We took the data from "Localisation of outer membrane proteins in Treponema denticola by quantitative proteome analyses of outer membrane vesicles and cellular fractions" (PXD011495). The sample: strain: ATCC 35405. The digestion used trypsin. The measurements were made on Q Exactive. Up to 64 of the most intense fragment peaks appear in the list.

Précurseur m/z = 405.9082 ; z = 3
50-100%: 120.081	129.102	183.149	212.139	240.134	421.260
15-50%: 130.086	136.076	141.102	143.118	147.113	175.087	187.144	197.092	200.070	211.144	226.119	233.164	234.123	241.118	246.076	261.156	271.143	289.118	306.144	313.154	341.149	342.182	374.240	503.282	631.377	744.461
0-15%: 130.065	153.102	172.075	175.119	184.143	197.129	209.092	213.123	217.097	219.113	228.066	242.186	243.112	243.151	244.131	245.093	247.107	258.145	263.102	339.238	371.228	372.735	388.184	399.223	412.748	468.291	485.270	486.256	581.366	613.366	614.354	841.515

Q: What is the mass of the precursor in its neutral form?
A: Evaluating 3 × (m/z − 1.00728) gives 1214.703 Da.

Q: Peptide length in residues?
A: 10 residues in total.

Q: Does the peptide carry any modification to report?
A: None to report.

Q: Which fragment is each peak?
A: 147.113 y1; 261.156 y2; 374.240 y3; 503.282 y4; 631.377 y5; 744.461 y6; 372.735 y6²⁺; 841.515 y7; 421.260 y7²⁺; 129.102 y1-H2O; 130.086 y1-NH3; 244.131 y2-NH3; 485.270 y4-H2O; 486.256 y4-NH3; 613.366 y5-H2O; 614.354 y5-NH3; 412.748 y7-NH3²⁺; 245.093 b2-NH3; 234.123 a2; 339.238 internal PLK; 371.228 internal LKE; 581.366 internal PLKEL; 120.081 F immonium

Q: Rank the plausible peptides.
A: NFLPLKELNK
Confidence: confident
Also possible: -